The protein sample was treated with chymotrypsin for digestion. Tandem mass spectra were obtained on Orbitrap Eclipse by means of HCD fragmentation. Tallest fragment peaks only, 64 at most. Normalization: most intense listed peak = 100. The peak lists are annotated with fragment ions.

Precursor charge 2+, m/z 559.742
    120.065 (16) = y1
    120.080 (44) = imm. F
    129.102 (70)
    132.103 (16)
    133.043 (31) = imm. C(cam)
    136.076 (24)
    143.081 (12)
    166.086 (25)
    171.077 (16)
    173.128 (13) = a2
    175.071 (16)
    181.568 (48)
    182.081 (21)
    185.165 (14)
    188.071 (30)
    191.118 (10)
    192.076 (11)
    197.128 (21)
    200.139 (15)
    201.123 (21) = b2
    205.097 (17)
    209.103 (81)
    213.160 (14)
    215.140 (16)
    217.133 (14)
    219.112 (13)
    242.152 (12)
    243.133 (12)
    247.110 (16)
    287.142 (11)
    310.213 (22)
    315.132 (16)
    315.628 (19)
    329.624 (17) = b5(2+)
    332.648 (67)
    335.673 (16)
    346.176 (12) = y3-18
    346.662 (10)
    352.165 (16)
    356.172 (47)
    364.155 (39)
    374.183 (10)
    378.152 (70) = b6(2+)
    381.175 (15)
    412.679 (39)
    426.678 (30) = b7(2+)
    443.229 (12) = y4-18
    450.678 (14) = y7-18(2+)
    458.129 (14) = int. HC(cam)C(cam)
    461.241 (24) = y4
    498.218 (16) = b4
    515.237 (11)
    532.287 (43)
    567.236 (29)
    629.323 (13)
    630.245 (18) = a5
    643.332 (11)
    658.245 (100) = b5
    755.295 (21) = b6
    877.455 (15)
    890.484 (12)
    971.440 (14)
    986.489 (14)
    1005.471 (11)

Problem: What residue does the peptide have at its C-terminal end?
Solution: That is threonine (T).

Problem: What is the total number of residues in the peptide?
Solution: The peptide is 9 residues long.

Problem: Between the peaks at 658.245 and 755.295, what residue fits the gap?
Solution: That is a gap of 97.050, so it matches proline (P) (residue mass 97.053).

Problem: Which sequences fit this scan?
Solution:
#1 SIHC(cam)C(cam)PPFT	very high, 99%

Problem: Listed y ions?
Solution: y1 and y4.

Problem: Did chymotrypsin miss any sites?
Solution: 1 missed: after F8.